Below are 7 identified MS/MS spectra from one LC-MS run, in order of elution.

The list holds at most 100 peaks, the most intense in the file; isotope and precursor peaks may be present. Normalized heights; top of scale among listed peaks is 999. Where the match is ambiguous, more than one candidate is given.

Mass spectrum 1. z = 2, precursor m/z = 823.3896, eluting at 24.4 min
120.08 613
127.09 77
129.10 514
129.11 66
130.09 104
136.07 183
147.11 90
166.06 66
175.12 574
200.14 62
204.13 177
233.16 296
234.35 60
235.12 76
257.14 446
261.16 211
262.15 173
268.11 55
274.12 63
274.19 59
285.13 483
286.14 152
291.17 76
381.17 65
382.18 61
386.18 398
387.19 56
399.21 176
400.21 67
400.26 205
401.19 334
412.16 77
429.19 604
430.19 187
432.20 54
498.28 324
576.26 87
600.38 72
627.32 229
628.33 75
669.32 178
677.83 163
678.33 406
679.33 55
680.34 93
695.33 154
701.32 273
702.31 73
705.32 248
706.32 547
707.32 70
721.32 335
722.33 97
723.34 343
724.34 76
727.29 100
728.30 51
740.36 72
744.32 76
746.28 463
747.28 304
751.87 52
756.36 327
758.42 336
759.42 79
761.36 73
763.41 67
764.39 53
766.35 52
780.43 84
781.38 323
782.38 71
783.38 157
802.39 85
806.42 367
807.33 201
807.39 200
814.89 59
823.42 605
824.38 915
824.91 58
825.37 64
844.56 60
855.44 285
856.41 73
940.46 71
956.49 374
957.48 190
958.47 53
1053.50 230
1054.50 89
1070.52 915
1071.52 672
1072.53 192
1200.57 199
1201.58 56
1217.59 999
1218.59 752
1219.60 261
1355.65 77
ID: [Carbamyl]-TFHFNTVEEVHSR, probability 0.99
Fragment assignments: y1 175.12, y2 262.15, y3 399.21, y4 498.28, y5 627.32, y6 756.36, y7 855.44, y8 956.49, y9 1070.52, y10 1217.59, y11++ 677.83, b3 429.19, b4 576.26, y3-NH3 382.18, y9-NH3 1053.50, y10-NH3 1200.57, y11-NH3++ 669.32, b2-H2O 274.12, a3 401.19, int(FHF) 432.20, immonium F 120.08, b3 isotope 430.19, y5 isotope 628.33, y9-NH3 isotope 1054.50, y9 isotope 1071.52, y9 2nd isotope 1072.53, y10-NH3 isotope 1201.58, y10 isotope 1218.59, y10 2nd isotope 1219.60

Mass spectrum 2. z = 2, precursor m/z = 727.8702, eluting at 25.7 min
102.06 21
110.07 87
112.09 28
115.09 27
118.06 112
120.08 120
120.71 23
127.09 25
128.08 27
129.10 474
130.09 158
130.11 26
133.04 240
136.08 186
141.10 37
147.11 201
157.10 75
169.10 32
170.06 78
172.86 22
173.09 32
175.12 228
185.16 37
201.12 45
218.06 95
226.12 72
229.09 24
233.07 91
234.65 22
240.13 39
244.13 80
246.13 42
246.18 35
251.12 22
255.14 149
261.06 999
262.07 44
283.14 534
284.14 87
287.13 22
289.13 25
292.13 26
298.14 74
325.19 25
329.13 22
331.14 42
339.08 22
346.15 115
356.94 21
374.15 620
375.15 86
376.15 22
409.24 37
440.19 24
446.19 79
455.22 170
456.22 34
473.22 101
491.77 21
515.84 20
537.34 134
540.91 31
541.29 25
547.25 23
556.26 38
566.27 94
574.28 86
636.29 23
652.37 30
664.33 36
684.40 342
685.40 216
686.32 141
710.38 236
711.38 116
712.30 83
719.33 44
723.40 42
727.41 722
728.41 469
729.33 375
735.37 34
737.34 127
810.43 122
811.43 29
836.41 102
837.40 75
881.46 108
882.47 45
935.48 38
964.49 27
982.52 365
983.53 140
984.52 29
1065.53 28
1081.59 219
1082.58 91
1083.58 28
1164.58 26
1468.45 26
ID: [Carbamyl]-GC[Carbamidomethyl]LVTASADKYVK, probability 0.99
Fragment assignments: y1 147.11, y2 246.18, y3 409.24, y4 537.34, y5 652.37, y6 723.40, y7 810.43, y8 881.46, y9 982.52, y9++ 491.77, y10 1081.59, y10++ 541.29, b2 261.06, b3 374.15, b4 473.22, y1-H2O 129.10, y1-NH3 130.09, a2 233.07, a3 346.15, int(TA) 173.09, int(VT) 201.12, int(DK) 244.13, immonium C(cam) 133.04, immonium Y 136.08, y1-H2O isotope 130.11, b2 isotope 262.07, b3 isotope 375.15, b3 2nd isotope 376.15, y8 isotope 882.47, y9 isotope 983.53

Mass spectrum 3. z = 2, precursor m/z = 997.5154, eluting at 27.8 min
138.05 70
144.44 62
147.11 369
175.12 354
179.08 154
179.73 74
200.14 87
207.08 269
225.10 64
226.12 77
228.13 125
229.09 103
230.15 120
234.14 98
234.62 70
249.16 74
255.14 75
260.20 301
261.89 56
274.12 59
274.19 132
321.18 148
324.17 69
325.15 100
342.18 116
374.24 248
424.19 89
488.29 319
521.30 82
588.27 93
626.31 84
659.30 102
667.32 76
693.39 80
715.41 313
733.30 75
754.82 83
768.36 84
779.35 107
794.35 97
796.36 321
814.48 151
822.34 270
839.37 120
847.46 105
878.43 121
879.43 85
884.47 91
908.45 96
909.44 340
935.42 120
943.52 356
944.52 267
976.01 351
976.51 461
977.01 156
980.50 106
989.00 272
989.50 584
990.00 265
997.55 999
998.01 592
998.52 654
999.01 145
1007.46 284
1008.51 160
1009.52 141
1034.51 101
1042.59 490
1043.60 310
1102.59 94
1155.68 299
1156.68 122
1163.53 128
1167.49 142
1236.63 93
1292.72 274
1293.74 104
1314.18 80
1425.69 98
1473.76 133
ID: [Carbamyl]-TKENDAHLVEVNLNNIK, probability 0.99
Fragment assignments: y1 147.11, y2 260.20, y3 374.24, y4 488.29, y6 715.41, y7 814.48, y8 943.52, y9 1042.59, y10 1155.68, y11 1292.72, b7 839.37, b2-H2O 255.14, b7-NH3 822.34, b8-NH3 935.42, b10-NH3 1163.53, prec-NH3++ 989.00, int(NLN) 342.18, y8 isotope 944.52, prec-NH3++ isotope 989.50, prec-NH3++ 2nd isotope 990.00, y9 isotope 1043.60, y10 isotope 1156.68

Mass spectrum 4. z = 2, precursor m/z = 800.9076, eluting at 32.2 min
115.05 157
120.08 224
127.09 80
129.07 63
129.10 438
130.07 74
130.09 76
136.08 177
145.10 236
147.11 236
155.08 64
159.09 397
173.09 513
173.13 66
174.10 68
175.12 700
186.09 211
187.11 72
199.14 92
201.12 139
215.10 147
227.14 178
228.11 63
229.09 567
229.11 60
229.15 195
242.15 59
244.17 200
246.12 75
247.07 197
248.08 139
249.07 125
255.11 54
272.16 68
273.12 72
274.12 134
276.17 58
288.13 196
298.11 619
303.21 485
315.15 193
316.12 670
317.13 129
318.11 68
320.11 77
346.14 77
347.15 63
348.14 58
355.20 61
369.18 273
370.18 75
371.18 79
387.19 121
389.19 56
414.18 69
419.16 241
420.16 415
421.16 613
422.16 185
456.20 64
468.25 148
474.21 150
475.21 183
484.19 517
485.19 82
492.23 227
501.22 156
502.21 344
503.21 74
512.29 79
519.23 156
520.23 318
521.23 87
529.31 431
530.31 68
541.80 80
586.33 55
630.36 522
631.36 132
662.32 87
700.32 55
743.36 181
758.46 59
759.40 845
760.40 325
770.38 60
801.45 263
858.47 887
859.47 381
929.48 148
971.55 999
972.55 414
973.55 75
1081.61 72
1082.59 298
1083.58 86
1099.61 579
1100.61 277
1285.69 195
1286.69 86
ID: [Carbamyl]-ANSWQLVETPEKR, probability 0.99
Fragment assignments: y1 175.12, y2 303.21, y4 529.31, y5 630.36, y6 759.40, y7 858.47, y8 971.55, y9 1099.61, y10 1285.69, b1 115.05, b2 229.09, b3 316.12, y4-NH3 512.29, y9-H2O 1081.61, y9-NH3 1082.59, y9-NH3++ 541.80, b3-H2O 298.11, b4-H2O 484.19, a3 288.13, int(QL) 242.15, int(SW-CO) 246.12, int(SW) 274.12, int(WQ) 315.15, int(PEK) 355.20, immonium W 159.09, b3 isotope 317.13, b4-H2O isotope 485.19, y4 isotope 530.31, y5 isotope 631.36, y6 isotope 760.40, y7 isotope 859.47, y8 isotope 972.55, y9 isotope 1100.61, y10 isotope 1286.69

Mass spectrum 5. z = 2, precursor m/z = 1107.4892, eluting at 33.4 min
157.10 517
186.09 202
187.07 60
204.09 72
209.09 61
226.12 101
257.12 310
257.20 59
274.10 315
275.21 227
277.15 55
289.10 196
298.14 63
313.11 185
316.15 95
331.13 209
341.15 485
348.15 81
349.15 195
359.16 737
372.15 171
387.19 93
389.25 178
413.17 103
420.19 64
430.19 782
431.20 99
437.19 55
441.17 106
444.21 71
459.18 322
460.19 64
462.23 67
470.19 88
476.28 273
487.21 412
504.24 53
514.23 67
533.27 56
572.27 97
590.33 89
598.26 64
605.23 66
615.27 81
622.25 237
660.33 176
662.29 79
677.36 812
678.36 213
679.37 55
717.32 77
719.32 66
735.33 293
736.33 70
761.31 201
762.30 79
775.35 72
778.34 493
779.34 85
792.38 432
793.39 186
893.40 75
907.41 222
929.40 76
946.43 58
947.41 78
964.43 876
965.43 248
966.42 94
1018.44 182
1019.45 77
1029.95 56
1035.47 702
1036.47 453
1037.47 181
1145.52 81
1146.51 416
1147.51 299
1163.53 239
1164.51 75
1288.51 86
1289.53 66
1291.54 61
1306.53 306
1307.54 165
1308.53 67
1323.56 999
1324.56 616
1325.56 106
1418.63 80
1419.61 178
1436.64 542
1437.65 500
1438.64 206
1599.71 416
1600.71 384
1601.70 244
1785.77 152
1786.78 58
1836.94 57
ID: [Carbamyl]-LSDAGQYLC[Carbamidomethyl]QAGDDSNSNKK, probability 0.99
Fragment assignments: y2 275.21, y3 389.25, y4 476.28, y5 590.33, y6 677.36, y7 792.38, y8 907.41, y9 964.43, y10 1035.47, y11 1163.53, y12 1323.56, y12++ 662.29, y13 1436.64, y14 1599.71, b1 157.10, b3 359.16, b4 430.19, b5 487.21, b6 615.27, b7 778.34, y2-H2O 257.20, y6-NH3 660.33, y7-NH3 775.35, y9-H2O 946.43, y9-NH3 947.41, y10-NH3 1018.44, y11-H2O 1145.52, y11-NH3 1146.51, y12-NH3 1306.53, y13-H2O 1418.63, y13-NH3 1419.61, b2-H2O 226.12, b3-H2O 341.15, b7-NH3 761.31, int(GQ) 186.09, int(DA) 187.07, int(AGQ) 257.12, int(YL) 277.15, int(C[Carbamidomethyl]Q) 289.10, int(SDAG) 331.13, int(GQY) 349.15, int(DAGQ) 372.15, int(YLC[Carbamidomethyl]) 437.19, int(GQYL) 462.23, b4 isotope 431.20, y6 isotope 678.36, y6 2nd isotope 679.37, b7 isotope 779.34, y7 isotope 793.39, y9 isotope 965.43, y10 isotope 1036.47, y10 2nd isotope 1037.47, y11-NH3 isotope 1147.51, y12-NH3 isotope 1307.54, y12 isotope 1324.56, y12 2nd isotope 1325.56, y13 isotope 1437.65, y14 isotope 1600.71

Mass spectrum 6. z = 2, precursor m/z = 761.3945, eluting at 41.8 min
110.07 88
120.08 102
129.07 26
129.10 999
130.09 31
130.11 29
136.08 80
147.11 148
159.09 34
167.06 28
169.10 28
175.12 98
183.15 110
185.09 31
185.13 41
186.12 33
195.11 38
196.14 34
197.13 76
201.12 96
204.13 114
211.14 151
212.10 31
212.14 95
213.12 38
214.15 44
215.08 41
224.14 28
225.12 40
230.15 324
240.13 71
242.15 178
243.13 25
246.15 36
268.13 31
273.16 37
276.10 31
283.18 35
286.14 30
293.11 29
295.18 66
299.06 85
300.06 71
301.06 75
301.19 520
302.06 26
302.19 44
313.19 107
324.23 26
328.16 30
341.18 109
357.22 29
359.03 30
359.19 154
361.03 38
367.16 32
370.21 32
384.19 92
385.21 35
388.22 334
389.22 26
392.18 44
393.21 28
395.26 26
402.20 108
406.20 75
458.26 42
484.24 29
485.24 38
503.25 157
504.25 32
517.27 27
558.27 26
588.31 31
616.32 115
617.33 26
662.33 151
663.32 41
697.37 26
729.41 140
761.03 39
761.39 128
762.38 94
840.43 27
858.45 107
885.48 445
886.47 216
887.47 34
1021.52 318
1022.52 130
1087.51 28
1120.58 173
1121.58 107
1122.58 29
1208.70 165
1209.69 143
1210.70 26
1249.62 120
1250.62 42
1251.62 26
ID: [Carbamyl]-TKEVYELLDSPGK, probability 0.99
Fragment assignments: y1 147.11, y2 204.13, y3 301.19, y4 388.22, y5 503.25, y6 616.32, y7 729.41, y8 858.45, y9 1021.52, y10 1120.58, y11 1249.62, b2 273.16, b3 402.20, y1-H2O 129.10, y1-NH3 130.09, y2-H2O 186.12, y3-H2O 283.18, y4-H2O 370.21, y5-H2O 485.24, b3-H2O 384.19, b4-NH3 484.24, prec++ 761.39, int(KEV) 357.22, int(EVY) 392.18, int(YEL) 406.20, immonium Y 136.08, y1-H2O isotope 130.11, y3 isotope 302.19, y4 isotope 389.22, y5 isotope 504.25, y6 isotope 617.33, y9 isotope 1022.52, y10 isotope 1121.58, y10 2nd isotope 1122.58, y11 isotope 1250.62, y11 2nd isotope 1251.62

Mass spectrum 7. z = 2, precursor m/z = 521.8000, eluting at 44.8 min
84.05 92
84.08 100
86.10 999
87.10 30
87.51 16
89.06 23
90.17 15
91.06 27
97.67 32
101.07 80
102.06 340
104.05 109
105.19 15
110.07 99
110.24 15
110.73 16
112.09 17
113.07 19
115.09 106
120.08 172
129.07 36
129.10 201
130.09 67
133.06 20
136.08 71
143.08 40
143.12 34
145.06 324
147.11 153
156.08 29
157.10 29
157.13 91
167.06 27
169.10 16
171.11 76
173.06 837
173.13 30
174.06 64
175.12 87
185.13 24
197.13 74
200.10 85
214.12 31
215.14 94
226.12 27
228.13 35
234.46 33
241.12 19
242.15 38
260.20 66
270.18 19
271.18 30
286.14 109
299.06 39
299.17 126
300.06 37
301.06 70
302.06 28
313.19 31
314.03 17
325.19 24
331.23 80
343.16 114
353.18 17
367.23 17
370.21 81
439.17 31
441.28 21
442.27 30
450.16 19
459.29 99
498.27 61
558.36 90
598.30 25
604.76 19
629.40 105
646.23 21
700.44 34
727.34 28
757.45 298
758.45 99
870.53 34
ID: [Carbamyl]-EIGAAVQALK, probability 0.99
Fragment assignments: y1 147.11, y2 260.20, y3 331.23, y4 459.29, y5 558.36, y6 629.40, y7 700.44, y8 757.45, y9 870.53, b1 173.06, b2 286.14, b3 343.16, y1-H2O 129.10, y1-NH3 130.09, y4-H2O 441.28, y4-NH3 442.27, a1 145.06, int(AA-CO) 115.09, int(GA) 129.07, int(AA) 143.08, int(IG-CO) 143.12, int(AL-CO) 157.13, int(IG) 171.11, int(AL) 185.13, int(QA) 200.10, int(VQ) 228.13, int(IGA) 242.15, int(AVQ) 299.17, int(QAL) 313.19, int(AAVQ) 370.21, immonium E-H2O 84.05, immonium K-NH3 84.08, immonium L/I 86.10, immonium Q 101.07, immonium E 102.06, immonium L/I isotope 87.10, b1 isotope 174.06, y8 isotope 758.45

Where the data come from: Sample organism: Homo sapiens. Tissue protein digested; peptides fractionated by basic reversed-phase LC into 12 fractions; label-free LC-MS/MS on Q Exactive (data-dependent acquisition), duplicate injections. Sample details: material: lung tissue; clinical group: lung squamous cell carcinoma tumor; method: label-free LC-MS/MS, Q Exactive, basic reversed-phase fractionation; fraction: bRPLC fraction 12. Enzyme used for proteolysis: trypsin. Ions fragmented via HCD.